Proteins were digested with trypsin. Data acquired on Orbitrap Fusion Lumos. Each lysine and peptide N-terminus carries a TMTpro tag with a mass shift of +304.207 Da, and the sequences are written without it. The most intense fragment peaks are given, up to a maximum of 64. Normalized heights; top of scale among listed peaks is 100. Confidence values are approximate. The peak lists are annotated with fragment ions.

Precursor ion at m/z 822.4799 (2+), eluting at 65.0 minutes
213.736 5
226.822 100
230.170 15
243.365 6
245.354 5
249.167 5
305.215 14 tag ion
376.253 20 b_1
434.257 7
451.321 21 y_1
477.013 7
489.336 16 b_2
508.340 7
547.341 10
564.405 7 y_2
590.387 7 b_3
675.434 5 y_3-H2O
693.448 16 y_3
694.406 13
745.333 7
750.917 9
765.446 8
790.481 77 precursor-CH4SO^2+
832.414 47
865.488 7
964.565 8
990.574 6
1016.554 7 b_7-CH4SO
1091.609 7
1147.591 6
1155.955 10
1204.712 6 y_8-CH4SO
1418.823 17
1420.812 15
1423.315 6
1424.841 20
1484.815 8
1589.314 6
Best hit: AITM[+15.9949]VDELK
Reliability: 99%
Monoisotopic mass: 1642.9461 Da; Precursor mass error: -0.5 ppm; Intensity explained: 35%; Backbone bonds with an ion: 6 of 8; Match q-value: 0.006; Precursor neutral mass: 1642.945 Da